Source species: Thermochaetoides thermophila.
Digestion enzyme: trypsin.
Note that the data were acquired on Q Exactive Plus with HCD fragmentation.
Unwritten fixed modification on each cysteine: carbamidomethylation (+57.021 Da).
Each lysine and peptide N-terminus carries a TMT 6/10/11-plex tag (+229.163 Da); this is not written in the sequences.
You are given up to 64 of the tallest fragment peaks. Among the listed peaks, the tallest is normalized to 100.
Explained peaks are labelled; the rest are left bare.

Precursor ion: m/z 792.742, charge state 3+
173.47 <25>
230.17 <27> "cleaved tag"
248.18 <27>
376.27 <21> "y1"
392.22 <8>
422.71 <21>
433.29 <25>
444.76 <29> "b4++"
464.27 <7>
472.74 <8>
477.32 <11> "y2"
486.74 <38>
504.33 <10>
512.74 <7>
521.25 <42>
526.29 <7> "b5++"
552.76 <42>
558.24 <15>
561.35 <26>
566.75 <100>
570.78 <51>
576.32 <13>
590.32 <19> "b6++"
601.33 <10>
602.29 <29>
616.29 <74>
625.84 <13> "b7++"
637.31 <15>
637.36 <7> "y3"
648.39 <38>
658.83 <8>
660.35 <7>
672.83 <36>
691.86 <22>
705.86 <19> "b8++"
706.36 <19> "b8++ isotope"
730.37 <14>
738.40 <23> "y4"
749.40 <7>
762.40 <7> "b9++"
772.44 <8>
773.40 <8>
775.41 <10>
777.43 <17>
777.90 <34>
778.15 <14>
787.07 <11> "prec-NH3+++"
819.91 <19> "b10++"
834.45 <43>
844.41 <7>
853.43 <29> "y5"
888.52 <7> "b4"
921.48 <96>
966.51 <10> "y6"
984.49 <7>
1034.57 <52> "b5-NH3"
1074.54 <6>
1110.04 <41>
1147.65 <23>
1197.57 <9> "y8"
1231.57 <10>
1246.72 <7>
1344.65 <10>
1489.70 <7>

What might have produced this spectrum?
EKGDYQACIDTCTK
P(correct): 99%

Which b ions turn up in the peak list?
b4, b5, b6, b7, b8, b9 and b10.

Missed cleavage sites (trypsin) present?
1 skipped, after K2.

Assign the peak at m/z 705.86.
m/z 705.86 corresponds to b8++, i.e. the first 8 residues (EKGDYQAC), charge 2+.

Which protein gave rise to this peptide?
Putative heat shock protein (CTHT_0055270, G0SBY8, Chaetomium thermophilum), residues 302 to 315.